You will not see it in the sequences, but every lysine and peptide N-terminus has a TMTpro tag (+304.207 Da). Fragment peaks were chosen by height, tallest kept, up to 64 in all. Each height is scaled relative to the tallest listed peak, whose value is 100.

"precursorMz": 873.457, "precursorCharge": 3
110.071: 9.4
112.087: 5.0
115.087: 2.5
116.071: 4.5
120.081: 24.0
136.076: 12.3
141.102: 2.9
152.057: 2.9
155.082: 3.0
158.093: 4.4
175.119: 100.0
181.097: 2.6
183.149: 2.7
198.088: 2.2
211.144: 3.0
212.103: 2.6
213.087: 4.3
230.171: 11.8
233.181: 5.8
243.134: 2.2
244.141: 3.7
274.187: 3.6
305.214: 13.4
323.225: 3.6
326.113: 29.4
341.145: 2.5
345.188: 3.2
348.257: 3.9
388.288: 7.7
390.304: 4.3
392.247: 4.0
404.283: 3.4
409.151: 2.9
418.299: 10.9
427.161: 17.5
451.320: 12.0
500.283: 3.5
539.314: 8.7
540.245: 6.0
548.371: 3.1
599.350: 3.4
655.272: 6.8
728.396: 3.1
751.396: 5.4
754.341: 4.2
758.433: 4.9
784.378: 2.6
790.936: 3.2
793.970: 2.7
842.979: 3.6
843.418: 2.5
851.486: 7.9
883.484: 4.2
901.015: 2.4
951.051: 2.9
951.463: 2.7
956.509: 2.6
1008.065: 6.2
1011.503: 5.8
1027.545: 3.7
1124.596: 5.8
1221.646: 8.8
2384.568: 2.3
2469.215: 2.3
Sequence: LTGM(ox)AFRVPTANVSVVDLTC(triox)R
Probability: 40%
Observed mass: 2617.349 Da
Fragment matches: 175.12 is y1+, 326.11 is y2+, 427.16 is y3+, 540.25 is y4+, 655.27 is y5+, 754.34 is y6+, 418.30 is b1+, 883.48 is b14++, 158.09 is y1-NH3+, 409.15 is y3-H2O+, 390.30 is a1+, 548.37 is a3+, 112.09 is imm. R-NH3, 120.08 is imm. F, 305.21 is intact tag

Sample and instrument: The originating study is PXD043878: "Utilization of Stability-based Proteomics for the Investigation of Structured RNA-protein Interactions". Species: Homo sapiens. The sample: strain: LNCaP; material: nuclear lysate. Protease: trypsin. Instrument used: Orbitrap Exploris 480. Fragmentation used: HCD.